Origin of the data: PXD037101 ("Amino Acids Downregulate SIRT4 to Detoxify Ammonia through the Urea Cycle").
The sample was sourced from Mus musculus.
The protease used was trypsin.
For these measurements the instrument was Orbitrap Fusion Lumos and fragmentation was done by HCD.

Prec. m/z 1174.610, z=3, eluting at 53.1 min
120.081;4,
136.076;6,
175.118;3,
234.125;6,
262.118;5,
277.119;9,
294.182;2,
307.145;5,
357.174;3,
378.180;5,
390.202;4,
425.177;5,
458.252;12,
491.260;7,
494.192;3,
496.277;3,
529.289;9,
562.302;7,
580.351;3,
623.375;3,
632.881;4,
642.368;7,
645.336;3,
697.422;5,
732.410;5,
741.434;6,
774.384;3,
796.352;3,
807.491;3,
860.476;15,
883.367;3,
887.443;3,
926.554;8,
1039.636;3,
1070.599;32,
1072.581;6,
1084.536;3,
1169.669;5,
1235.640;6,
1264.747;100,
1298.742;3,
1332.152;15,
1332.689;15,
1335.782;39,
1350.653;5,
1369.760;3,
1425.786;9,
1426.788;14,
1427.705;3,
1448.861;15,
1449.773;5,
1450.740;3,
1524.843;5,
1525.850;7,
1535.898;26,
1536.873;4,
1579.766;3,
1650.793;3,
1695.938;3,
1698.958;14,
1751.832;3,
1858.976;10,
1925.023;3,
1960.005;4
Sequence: KVDIAGIYPPVTTPFTATAEVDYGKLEENLNR
Chance of being right: 90%
PTMs: none
Theoretical neutral mass: 3520.8090 Da
Bond coverage: 9 of 31
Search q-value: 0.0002
Neutral mass: 3520.808 Da
Order taken from the database: K1-I7, P9-V21, G24-K25, E28-N31
Annotation:
- 175.118: y1
- 645.336: y5
- 774.384: y6
- 887.443: y7
- 1072.581: y9
- 1235.640: y10
- 1350.653: y11
- 697.422: b7
- 860.476: b8
- 120.081: F immonium
- 136.076: Y immonium